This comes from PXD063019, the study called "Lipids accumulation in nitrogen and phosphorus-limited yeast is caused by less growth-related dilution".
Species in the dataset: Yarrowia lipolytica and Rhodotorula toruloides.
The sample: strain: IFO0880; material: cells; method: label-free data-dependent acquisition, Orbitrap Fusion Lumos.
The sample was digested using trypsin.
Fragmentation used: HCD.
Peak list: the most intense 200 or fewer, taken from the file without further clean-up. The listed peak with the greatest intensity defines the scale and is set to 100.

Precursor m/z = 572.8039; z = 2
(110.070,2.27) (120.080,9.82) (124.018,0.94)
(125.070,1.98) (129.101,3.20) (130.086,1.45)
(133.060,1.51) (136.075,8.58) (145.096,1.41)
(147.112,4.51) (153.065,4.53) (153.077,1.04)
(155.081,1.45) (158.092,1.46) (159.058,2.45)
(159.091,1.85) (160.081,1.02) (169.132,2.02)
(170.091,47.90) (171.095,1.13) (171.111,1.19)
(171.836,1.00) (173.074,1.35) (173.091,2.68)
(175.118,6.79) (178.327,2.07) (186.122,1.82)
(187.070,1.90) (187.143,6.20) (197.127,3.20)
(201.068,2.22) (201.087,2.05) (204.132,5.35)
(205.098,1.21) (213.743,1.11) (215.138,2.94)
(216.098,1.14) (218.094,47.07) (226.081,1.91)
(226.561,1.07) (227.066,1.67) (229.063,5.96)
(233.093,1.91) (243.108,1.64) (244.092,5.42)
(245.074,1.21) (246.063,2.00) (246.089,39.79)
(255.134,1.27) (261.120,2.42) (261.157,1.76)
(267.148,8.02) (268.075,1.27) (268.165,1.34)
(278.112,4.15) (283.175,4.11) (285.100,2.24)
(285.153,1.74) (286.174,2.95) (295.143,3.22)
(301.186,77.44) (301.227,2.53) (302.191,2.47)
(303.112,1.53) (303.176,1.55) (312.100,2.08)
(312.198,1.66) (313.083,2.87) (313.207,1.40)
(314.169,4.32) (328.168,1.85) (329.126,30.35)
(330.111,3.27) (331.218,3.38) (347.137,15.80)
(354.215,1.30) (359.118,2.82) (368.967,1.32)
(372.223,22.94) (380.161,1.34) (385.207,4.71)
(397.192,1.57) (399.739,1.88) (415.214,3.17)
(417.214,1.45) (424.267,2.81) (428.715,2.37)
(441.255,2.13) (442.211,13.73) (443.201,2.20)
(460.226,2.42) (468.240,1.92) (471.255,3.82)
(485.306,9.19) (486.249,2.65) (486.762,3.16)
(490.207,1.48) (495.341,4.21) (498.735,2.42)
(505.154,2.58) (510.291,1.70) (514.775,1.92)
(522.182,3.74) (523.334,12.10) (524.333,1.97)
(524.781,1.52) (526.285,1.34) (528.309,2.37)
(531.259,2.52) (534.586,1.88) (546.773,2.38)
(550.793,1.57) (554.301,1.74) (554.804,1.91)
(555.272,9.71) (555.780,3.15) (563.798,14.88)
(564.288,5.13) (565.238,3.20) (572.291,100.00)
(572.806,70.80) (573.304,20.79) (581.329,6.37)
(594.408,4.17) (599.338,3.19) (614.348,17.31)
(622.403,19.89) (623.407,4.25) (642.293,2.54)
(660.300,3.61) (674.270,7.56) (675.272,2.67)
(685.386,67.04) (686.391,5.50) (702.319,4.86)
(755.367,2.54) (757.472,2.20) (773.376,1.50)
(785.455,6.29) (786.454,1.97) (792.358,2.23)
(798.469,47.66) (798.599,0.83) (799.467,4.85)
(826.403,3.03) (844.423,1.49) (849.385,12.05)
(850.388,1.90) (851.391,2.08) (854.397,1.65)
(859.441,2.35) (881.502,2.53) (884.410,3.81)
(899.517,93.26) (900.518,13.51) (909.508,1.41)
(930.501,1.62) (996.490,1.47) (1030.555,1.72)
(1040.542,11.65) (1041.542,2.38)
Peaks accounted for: 147.112 -> y1 +K; 204.132 -> y2 +G; 301.186 -> y3 +P; 372.223 -> y4 +A; 485.306 -> y5 +I; 614.348 -> y6 +E; 685.386 -> y7 +A; 798.469 -> y8 +I; 399.739 -> y8++; 899.517 -> y9 +T; 1030.555 -> y10 +M; 246.089 -> b2 +NM; 347.137 -> b3 +T; 460.226 -> b4 +I; 531.259 -> b5 +A; 660.300 -> b6 +E; 844.423 -> b8 +IA; 129.101 -> y1-H2O; 130.086 -> y1-NH3; 186.122 -> y2-H2O; 283.175 -> y3-H2O; 354.215 -> y4-H2O; 881.502 -> y9-H2O; 441.255 -> y9-H2O++; 229.063 -> b2-NH3; 329.126 -> b3-H2O; 330.111 -> b3-NH3; 442.211 -> b4-H2O; 642.293 -> b6-H2O; 755.367 -> b7-H2O; 826.403 -> b8-H2O; 218.094 -> a2; 563.798 -> precursor-H2O++; 564.288 -> precursor-NH3++; 572.806 -> precursor++; 155.081 -> internal PG; 173.091 -> internal AE-CO; 187.143 -> internal TI-CO; 197.127 -> internal TI-H2O; 201.087 -> internal AE; 215.138 -> internal TI; 233.093 -> internal MT; 268.165 -> internal TIA-H2O; 286.174 -> internal TIA; 314.169 -> internal IAE; 385.207 -> internal AEIA; 417.214 -> internal MTIA; 302.191 -> y3 13C; 573.304 -> precursor++ 13C; 686.391 -> y7 13C; 799.467 -> y8 13C; 900.518 -> y9 13C
Match: NMTIAEIAPGK (confidence 99%)
PTMs: none
Calculated monoisotopic mass: 1143.5958 Da
Error: -2.2 ppm
Cleavages seen: 10 of 10
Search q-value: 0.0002
Neutral mass: 1143.593 Da